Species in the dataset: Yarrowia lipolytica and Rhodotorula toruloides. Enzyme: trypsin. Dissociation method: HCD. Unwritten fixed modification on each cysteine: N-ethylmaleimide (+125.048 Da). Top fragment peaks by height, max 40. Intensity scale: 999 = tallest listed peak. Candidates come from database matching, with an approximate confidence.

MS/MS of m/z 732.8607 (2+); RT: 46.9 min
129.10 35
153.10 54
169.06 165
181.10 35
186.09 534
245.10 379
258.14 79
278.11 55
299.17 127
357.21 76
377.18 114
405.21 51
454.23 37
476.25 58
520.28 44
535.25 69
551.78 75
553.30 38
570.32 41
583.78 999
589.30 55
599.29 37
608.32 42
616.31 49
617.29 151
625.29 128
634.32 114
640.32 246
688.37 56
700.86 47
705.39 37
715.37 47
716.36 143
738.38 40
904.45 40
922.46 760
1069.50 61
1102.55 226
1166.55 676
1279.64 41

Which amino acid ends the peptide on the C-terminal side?
K = lysine.

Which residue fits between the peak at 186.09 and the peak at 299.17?
For a gap of 113.08, the match is leucine or isoleucine (L/I), with residue mass 113.08.

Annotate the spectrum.
y4 at 405.21 | y6 +GY at 625.29 | y7 +I at 738.38 | y9 +PS at 922.46 | y10 +M(+15.99) at 1069.50 | y10^2 at 535.25 | y11 +P at 1166.55 | y11^2 at 583.78 | y12 +L at 1279.64 | b2 +GQ at 186.09 | b3 +L at 299.17 | y1-H2O at 129.10 | y9-H2O at 904.45 | y11-CH4SO at 1102.55 | y11-CH4SO^2 at 551.78 | b2-NH3 at 169.06 | parent-CH4SO^2 at 700.86 | PM(+15.99) internal at 245.10 | SIG internal at 258.14 | GYG internal at 278.11 | PM(+15.99)PSIG internal at 599.29

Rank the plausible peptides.
- GQLPM(+15.99)PSIGYGSNK, 0.99

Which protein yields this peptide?
60S ribosomal protein l32 (Rt10032_c19g6132, A0A511KQC5, Rhodotorula toruloides), residues 47 to 60; it is shared, with other genes numbering 1.

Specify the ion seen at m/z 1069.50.
The annotation at m/z 1069.50 is y10, which stands for the last 10 residues (MPSIGYGSNK), charge 1+.

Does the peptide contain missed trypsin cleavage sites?
None were missed.

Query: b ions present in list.
b2 and b3.